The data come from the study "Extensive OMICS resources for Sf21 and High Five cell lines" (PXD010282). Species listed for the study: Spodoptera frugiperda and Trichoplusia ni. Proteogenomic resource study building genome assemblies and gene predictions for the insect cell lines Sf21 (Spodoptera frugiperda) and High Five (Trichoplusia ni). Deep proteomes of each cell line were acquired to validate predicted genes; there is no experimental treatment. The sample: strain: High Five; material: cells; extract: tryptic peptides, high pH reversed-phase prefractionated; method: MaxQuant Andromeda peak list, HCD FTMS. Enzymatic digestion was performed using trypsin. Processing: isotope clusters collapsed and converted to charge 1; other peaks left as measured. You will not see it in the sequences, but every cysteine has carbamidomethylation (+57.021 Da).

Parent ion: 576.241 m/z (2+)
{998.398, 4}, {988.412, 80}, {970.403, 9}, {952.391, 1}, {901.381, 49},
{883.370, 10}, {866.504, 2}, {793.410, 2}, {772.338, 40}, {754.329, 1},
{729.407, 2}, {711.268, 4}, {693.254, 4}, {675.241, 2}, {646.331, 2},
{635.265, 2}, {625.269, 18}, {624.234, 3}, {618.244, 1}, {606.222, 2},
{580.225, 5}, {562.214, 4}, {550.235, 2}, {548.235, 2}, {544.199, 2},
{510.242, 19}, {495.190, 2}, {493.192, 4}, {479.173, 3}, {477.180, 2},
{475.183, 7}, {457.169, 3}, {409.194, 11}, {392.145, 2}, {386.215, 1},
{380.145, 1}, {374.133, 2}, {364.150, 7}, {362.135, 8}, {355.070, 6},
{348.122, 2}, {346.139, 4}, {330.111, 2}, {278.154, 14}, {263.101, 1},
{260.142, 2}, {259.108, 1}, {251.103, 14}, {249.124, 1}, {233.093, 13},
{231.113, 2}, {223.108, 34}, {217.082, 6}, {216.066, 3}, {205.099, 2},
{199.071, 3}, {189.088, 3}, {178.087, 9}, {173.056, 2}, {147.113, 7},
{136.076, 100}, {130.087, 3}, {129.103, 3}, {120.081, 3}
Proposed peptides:
1. YSEFDTMMK [99%]
Mods: none; Theoretical neutral mass: 1150.4675 Da; Intensity explained: 85%; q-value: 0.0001; Precursor neutral mass: 1150.467 Da; Residues the ladder does not order: none
Peak annotations: 136.08: immonium Y | 988.41: y(8) | 901.38: y(7) | 772.34: y(6) | 223.11: a(2) | 510.24: y(4) | 625.27: y(5) | 251.10: b(2) | 278.15: y(2) | 233.09: b(2)-H2O | 409.19: y(3) | 883.37: y(7)-H2O | 970.40: y(8)-H2O | 362.14: b(3)-H2O | 147.11: y(1) | 364.15: internal SEF | 217.08: internal SE | 493.19: internal EFDT | 346.14: internal SEF-H2O | 189.09: internal SE-CO | 129.10: y(1)-H2O | 120.08: immonium F | 130.09: y(1)-NH3 | 624.23: b(5)-H2O | 199.07: internal SE-H2O | 495.19: internal FDTM | 330.11: internal DTM-H2O | 348.12: internal DTM | 374.13: internal EFD-H2O | 260.14: y(2)-H2O | 392.15: internal EFD | 263.10: internal FD | 380.15: b(3) | 754.33: y(6)-H2O